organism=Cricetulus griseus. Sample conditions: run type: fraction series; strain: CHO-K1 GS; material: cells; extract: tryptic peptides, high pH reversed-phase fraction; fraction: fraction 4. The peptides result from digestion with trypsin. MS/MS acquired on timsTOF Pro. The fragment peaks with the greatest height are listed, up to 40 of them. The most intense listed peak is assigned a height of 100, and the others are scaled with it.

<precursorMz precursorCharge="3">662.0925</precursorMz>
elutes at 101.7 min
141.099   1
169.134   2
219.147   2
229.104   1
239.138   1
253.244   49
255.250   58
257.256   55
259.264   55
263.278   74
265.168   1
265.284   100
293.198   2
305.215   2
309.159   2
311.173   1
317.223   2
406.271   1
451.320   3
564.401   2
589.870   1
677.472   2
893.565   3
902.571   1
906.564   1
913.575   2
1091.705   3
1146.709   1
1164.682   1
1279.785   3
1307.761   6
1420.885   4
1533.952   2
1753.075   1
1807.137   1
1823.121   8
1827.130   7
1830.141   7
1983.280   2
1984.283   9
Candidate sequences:
* (tmtpro)-TK(tmtpro)GPVSELLK(tmtpro) - likely
Measured neutral mass: 1983.256 Da
Peak assignments: {"y1": 451.32, "y2": 564.40, "y5": 893.57, "y8": 1146.71, "b5": 1091.71, "b6++": 589.87, "b7": 1307.76, "b8": 1420.89, "b9": 1533.95, "a7": 1279.79, "intact tag": 305.22}